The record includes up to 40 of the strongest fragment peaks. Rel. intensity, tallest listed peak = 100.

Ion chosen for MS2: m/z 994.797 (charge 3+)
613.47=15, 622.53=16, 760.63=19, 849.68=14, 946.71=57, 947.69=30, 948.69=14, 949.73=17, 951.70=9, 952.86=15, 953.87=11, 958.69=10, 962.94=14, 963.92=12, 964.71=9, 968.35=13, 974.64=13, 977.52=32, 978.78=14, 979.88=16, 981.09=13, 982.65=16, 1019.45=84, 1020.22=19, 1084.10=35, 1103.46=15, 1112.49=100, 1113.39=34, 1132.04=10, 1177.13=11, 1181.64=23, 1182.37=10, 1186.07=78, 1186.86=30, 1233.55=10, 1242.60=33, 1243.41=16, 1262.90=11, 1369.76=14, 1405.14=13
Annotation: 622.53 -> y5, 849.68 -> y7 +QV, 977.52 -> y8 +Q, 1262.90 -> y11 +GDL, 1019.45 -> y19^2, 1112.49 -> y21^2 +GE, 613.47 -> b6, 760.63 -> b7 +F, 946.71 -> b9 +GE, 1405.14 -> b27^2 or y13, 947.69 -> b9+i
Peptide: AAEEVIFGEPEM[Oxidation]TTGAAGDLQQVTQM[Oxidation]AR (fairly high, 90%)
Modifications: oxidation on M12 and oxidation on M26 | Formula: C124H200N34O47S2 | Intensity explained: 42% | Bond coverage: 7 of 27 | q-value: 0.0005 | Order not shown by the fragments: A1-I6, G8-E9, P10-A17, G18-L20, Q22-V23, T24-R28

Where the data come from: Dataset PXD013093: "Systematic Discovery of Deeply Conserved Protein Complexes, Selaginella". Sample organism: Selaginella moellendorffii. Sample details: run type: fraction series; material: green tissue; extract: native protein extract, size exclusion chromatography; fraction: SEC fraction 23. Protease: trypsin. Run on Orbitrap Fusion Lumos. Fragment tolerance: 0.5 m/z.